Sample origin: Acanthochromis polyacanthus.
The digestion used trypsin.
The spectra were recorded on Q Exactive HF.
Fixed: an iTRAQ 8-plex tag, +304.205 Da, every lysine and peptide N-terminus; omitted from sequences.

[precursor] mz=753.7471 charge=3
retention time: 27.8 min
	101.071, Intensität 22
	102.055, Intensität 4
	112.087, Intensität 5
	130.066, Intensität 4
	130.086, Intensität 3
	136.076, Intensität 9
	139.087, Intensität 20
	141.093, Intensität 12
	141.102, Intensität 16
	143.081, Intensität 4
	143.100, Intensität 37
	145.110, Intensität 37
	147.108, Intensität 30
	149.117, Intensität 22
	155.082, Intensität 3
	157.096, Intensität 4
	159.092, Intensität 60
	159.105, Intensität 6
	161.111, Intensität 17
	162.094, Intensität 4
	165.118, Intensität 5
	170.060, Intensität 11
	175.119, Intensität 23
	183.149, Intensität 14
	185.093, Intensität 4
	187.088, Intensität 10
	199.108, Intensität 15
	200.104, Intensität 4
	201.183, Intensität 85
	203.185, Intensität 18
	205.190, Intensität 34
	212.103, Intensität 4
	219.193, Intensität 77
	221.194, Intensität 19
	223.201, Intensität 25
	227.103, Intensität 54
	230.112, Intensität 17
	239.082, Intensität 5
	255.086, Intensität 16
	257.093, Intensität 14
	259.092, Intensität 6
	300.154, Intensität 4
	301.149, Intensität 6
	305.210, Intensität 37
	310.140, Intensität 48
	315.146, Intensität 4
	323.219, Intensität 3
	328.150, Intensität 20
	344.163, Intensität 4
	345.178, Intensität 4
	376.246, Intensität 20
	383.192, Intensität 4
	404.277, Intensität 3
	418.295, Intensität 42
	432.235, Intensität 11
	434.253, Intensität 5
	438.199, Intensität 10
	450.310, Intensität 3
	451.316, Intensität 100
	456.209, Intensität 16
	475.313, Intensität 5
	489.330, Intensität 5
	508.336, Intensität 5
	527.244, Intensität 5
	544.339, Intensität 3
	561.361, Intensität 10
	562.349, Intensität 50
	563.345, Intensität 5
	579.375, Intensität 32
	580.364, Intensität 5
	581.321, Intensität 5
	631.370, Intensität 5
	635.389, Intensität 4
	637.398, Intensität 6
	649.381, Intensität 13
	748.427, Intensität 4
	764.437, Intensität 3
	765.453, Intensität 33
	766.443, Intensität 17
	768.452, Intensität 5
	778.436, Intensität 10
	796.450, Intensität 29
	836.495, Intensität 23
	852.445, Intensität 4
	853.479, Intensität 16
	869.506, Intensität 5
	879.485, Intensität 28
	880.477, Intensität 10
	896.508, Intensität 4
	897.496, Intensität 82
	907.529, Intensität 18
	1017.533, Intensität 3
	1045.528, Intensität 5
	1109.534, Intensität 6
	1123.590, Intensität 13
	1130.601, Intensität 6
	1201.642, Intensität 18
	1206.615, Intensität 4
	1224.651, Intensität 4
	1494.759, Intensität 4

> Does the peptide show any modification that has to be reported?
No modifications to list.

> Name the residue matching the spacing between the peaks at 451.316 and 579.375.
The interval measures 128.059 and matches glutamine (Q), residue mass 128.059.

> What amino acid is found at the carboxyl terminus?
K, lysine.

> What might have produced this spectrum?
LGSSFTPETQAAWQK
Chance of being right: 99%

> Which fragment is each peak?
  451.316 y1
  897.496 b6
  159.092 imm. W
  562.349 b3
  310.140 int(TPE-H2O)
  418.295 b1
  305.210 cleaved tag
  765.453 y3
  579.375 y2
  796.450 b5
  879.485 b6-H2O
  836.495 y4
  101.071 imm. Q
  328.150 int(TPE)
  907.529 y5
  456.209 int(PETQ)
  1123.590 b8
  649.381 b4
  561.361 y2-H2O
  778.436 b5-H2O
  301.149 int(TQA)
  475.313 b2
  527.244 int(PETQA)
  869.506 a6
  768.452 a5
  631.370 b4-H2O
  1494.759 b12
  1224.651 b9
  102.055 imm. E
  748.427 y3-NH3
  1206.615 b9-H2O
  544.339 b3-H2O

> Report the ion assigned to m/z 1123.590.
The m/z 1123.590 peak is b8, meaning the first 8 residues (LGSSFTPE), charge 1+.

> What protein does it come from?
Hemoglobin beta embryonic-2 (A0A3Q1GA19), residues 223 to 237 (other genes whose proteins hold it: 1).

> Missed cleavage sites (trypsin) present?
No missed cleavages.

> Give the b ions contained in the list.
b1, b2, b3, b4, b5, b6, b8, b9 and b12.